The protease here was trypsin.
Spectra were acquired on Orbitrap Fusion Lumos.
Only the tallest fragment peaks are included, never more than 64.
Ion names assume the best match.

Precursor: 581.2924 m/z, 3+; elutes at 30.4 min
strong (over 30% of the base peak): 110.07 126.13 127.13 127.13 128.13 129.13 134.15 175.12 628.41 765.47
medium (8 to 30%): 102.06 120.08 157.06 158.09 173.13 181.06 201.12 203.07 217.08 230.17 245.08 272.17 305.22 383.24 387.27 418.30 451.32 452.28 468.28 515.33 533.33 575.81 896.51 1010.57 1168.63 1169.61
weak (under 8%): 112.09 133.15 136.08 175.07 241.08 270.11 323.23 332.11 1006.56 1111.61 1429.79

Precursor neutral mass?
1740.855 Da, calculated as (m/z − 1.00728) × 3.

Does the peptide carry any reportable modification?
No, none to report.

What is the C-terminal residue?
Arginine, written R.

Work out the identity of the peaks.
102.06 -> immonium E | 110.07 -> immonium H | 112.09 -> immonium R-NH3 | 158.09 -> y1-NH3 | 173.13 -> a2 | 175.12 -> y1 | 201.12 -> b2 | 332.11 -> internal-SDE | 383.24 -> y6^2 | 387.27 -> y3 | 515.33 -> y4 | 575.81 -> y10-H2O^2 | 628.41 -> y5 | 765.47 -> y6 | 896.51 -> y7 | 1010.57 -> y8 | 1111.61 -> y9 | 1168.63 -> y10

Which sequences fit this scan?
LSDEEGTNMHLQLVR
Match confidence: confident
Not ruled out: none

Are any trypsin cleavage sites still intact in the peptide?
No, none.